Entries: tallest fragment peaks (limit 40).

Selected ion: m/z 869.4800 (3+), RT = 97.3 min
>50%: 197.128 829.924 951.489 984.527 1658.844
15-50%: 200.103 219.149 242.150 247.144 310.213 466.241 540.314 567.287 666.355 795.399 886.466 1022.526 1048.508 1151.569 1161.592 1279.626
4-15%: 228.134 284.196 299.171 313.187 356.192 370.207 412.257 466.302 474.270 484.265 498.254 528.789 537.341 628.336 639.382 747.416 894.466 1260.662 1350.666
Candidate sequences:
* VAIQAGVPVIPATEVLGEDMEAIKR | 90%
Chemical formula: C115H196N30O36S | Precursor mass error: +1.2 ppm | Intensity explained: 61% | Cleavages seen: 10 of 24 | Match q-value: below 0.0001 | Precursor neutral mass: 2605.418 Da
Annotated peaks: [(747.416, "y6"), (1048.508, "y9 +GED"), (1161.592, "y10 +L"), (1260.662, "y11 +V"), (1658.844, "y15"), (829.924, "y15^2"), (886.466, "y16^2 +I"), (984.527, "y18^2 +PV"), (284.196, "b3 +VAI"), (412.257, "b4 +Q"), (540.314, "b6 +AG"), (639.382, "b7 +V"), (197.128, "int VP"), (200.103, "int QA"), (228.134, "int AGV"), (242.150, "int IQ"), (310.213, "int PVI"), (313.187, "int AIQ"), (356.192, "int QAGV"), (370.207, "int IQAG"), (498.254, "int PATEV")]
Further peaks fit a co-eluting peptide: FVINPDVTVAQAAQEAGVEVTGYAR (3+, m/z 869.11): b2 247.144, y4 466.241, b4 474.270, y5 567.287, y6 666.355, y7 795.399, y8 894.466, y9 951.489, y10 1022.526, y11 1151.569, y12 1279.626, y13 1350.666

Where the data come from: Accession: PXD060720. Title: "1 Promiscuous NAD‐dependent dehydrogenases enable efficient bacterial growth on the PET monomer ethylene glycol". The analysed material came from Paracoccus denitrificans SD1. Conditions of this sample: material: cells. The digesting enzyme was trypsin. Setup: Orbitrap Exploris 480, HCD.